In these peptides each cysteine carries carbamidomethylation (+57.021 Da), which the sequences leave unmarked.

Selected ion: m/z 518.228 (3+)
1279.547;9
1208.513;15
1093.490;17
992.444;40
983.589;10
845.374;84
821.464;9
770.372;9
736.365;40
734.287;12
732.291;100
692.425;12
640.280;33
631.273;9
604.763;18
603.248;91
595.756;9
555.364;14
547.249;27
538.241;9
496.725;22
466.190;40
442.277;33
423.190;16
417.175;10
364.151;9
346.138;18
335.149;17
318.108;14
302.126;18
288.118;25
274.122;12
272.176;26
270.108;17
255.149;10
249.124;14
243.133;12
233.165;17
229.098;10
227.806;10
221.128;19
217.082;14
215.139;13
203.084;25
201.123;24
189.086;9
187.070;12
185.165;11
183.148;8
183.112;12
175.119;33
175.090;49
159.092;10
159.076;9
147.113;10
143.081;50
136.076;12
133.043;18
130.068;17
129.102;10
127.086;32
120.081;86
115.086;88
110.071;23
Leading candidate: AAMADTFLEHMCR
Reliability: confident, 99%
PTMs: only the fixed ones; Formula: C64H101N19O20S3; Calculated monoisotopic mass: 1551.6632 Da; Share of listed intensity explained: 75%; Backbone bonds with an ion: 11 of 12; Species: Mus musculus; Precursor neutral mass: 1551.662 Da; Order taken from the database: none
Fragment assignments: 732.291: y(5), 603.248: y(4), 115.086: a(2), 120.081: imm(F), 845.374: y(6), 143.081: b(2), 175.090: AM-CO internal, 466.190: y(3), 992.444: y(7), 640.280: y(10)++, 175.119: y(1), 547.249: y(8)++, 203.084: AM internal, 288.118: ADT internal, 110.071: imm(H), 496.725: y(7)++, 221.128: TF-CO internal, 346.138: DTF-H2O internal, 133.043: imm(C(cam)), 604.763: y(9)++, 302.126: y(4)++, 270.108: ADT-H2O internal, 335.149: y(2), 1093.490: y(8), 423.190: y(6)++, 1208.513: y(9), 217.082: DT internal, 249.124: TF internal, 215.139: LE-CO internal, 187.070: AD internal, 243.133: LE internal, 274.122: b(3), 595.756: y(9)-H2O++, 364.151: DTF internal, 538.241: y(8)-H2O++, 189.086: DT-CO internal, 1279.547: y(10), 631.273: y(10)-H2O++, 159.076: AD-CO internal

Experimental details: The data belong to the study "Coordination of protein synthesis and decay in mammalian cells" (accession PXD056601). The sample was obtained from Mus musculus. Proteins were subjected to digestion with trypsin. Run on Orbitrap Exploris 480, fragmented with HCD.